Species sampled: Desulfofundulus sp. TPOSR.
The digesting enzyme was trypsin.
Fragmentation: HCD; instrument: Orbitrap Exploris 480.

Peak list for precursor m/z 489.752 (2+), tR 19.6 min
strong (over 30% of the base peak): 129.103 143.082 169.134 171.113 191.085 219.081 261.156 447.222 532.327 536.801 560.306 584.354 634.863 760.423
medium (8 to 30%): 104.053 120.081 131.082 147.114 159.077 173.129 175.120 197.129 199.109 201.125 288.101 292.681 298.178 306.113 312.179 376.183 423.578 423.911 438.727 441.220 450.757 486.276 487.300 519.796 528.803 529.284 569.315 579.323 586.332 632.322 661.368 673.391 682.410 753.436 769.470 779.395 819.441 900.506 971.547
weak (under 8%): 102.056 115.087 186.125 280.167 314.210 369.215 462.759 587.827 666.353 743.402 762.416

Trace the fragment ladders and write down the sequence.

A precursor at m/z 489.752 with charge 2+ means a neutral mass of 977.489 Da.

y series | from C-terminus | start H2O + H+ (19.018):
y1 147.114: +128.096 = K
y2 261.156: +114.042 = N
y3 376.183: +115.027 = D
y4 447.222: +71.039 = A
y5 560.306: +113.084 = L/I
y6 673.391: +113.085 = L/I
y7 760.423: +87.032 = S
End of the y ladder to MH+: 218.07 = maybe A + M(+15.99), or M + S; order not shown

Starting from a proton (1.007), the b series reads from the N-terminus:
b2 219.081: +218.074 = maybe A + M(+15.99), or M + S; order not shown
b3 306.113: +87.032 = S

Combined: {218.074}SLLADNK. These steps give only the mass of each gap. Leu and Ile weigh the same, so both are written L.

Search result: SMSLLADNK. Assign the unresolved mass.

218.074 Da is SM, whose residues add up to 218.073.
Peptide mass: 977.485 Da (calculated).

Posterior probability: 99%
Assigned peaks: 104.053 imm M, 129.103 y1-H2O, 147.114 y1, 191.085 a2, 219.081 b2, 261.156 y2, 288.101 b3-H2O, 306.113 b3, 314.210 int(SLL), 376.183 y3, 447.222 y4, 560.306 y5, 673.391 y6, 743.402 y7-NH3, 760.423 y7
Probable second peptide in the scan: ASGTEPLFR (2+, m/z 489.26): 159.077 b2, 175.120 y1, 532.327 y4, 661.368 y5, 762.416 y6, 819.441 y7